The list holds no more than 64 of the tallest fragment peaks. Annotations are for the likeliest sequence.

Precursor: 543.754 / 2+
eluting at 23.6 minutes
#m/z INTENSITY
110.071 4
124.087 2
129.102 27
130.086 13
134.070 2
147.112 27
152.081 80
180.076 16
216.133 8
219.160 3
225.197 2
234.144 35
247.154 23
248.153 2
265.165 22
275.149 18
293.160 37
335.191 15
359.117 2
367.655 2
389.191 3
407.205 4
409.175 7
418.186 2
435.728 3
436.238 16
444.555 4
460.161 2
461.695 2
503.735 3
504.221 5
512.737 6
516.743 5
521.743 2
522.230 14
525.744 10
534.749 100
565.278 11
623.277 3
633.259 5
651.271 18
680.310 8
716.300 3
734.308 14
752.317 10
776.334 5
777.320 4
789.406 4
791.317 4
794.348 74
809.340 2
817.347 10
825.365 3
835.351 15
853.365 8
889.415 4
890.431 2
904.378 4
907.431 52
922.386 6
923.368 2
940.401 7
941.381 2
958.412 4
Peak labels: y1 147.11 | y2 234.14 | y3 335.19 | y4 436.24 | y5 565.28 | y6 680.31 | y7 794.35 | y8 907.43 | b1 180.08 | b2 293.16 | b3 407.21 | b4 522.23 | b5 651.27 | b6 752.32 | b7 853.37 | b8 940.40 | y1-H2O 129.10 | y1-NH3 130.09 | y2-H2O 216.13 | y7-H2O 776.33 | y7-NH3 777.32 | y8-H2O 889.42 | b2-H2O 275.15 | b3-H2O 389.19 | b4-H2O 504.22 | b5-H2O 633.26 | b6-H2O 734.31 | b6-H2O²⁺ 367.66 | b7-H2O 835.35 | b8-H2O 922.39 | b8-NH3 923.37 | b8-H2O²⁺ 461.70 | a1 152.08 | a2 265.17 | a5 623.28 | a7 825.37 | parent-H2O²⁺ 534.75 | internal-NDE 359.12 | H immonium 110.07
Call: (ac)-HLNDETTSK (confidence 99%)
Formula: C44H71N13O19; Monoisotopic mass: 1085.4989 Da; Intensity explained: 86%; Bonds covered: 8 of 8; Precursor neutral mass: 1085.493 Da; Stretches of unproven order: none

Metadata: Species sampled: Homo sapiens. The digesting enzyme was trypsin. The method of fragmentation was HCD.